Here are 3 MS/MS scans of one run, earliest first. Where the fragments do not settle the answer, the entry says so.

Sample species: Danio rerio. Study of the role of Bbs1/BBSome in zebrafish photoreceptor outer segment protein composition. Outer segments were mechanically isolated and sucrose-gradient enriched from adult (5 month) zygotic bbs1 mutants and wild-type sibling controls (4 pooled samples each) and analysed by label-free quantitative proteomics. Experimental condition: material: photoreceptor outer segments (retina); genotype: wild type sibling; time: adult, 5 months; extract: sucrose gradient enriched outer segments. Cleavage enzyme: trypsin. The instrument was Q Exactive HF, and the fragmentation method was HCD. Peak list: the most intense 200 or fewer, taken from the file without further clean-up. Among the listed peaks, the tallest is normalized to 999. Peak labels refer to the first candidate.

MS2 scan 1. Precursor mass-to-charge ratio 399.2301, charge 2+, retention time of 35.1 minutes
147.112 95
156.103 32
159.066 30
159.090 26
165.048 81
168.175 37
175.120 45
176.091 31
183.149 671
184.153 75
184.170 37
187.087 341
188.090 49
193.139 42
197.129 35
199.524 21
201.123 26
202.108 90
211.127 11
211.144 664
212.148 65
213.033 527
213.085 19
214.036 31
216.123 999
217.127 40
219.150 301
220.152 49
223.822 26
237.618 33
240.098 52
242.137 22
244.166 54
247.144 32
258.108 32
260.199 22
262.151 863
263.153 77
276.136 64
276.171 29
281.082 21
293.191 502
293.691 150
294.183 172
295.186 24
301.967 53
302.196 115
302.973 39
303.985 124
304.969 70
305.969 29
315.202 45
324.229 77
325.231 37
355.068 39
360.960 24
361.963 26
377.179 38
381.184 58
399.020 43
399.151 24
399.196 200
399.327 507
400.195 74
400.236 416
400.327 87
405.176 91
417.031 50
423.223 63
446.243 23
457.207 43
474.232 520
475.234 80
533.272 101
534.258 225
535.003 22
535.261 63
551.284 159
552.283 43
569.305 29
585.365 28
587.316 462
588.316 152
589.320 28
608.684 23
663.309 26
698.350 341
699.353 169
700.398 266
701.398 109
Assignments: 175.12 = y1, 262.15 = y2, 377.18 = y3, 474.23 = y4, 237.62 = y4²⁺, 587.32 = y5, 700.40 = y6, 211.14 = b2, 324.23 = b3, 457.21 = y4-NH3, 569.31 = y5-H2O, 183.15 = a2, 184.15 = a2 M+1, 212.15 = b2 M+1, 263.15 = y2 M+1, 325.23 = b3 M+1, 475.23 = y4 M+1, 588.32 = y5 M+1, 589.32 = y5 M+2, 701.40 = y6 M+1
First choice: PLLPDSR
Estimated probability: 0.99
Error: +1.7 ppm
Residues whose order the peaks leave open: none

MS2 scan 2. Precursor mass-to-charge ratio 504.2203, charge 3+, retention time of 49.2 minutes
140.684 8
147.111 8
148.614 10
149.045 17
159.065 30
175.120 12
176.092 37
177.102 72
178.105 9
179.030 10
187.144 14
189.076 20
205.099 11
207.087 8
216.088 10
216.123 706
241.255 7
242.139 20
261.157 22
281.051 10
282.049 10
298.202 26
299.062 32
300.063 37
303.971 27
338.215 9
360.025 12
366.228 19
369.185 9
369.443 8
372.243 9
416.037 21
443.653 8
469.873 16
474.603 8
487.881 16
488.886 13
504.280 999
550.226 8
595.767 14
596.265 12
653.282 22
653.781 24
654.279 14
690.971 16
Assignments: 147.11 = y1, 261.16 = y2, 550.23 = y4, 595.77 = y10²⁺, 653.28 = y11²⁺, 205.10 = b2, 177.10 = a2, 178.11 = a2 M+1, 596.27 = y10²⁺ M+1, 653.78 = y11²⁺ M+1, 654.28 = y11²⁺ M+2
First choice: GFDGGFHELC[Carbamidomethyl]ENK picked at isotope +1
Estimated probability: 0.65
Other candidates: something unlisted - 0.35

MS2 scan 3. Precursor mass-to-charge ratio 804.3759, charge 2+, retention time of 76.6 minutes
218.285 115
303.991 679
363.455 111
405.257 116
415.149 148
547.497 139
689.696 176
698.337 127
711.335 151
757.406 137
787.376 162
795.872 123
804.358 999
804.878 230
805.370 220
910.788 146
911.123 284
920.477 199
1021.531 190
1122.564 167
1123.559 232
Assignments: 757.41 = y6, 920.48 = y7, 1021.53 = y8, 1122.56 = y9, 698.34 = y12²⁺, 415.15 = b4, 795.87 = precursor-NH3²⁺, 1123.56 = y9 M+1
First choice: PDSDATTYAQHVFR
Estimated probability: 0.90
Error: -0.2 ppm
Peptide ends: one end was not made by the enzyme
Residues whose order the peaks leave open: P1-D2, S3-D4, A9-R14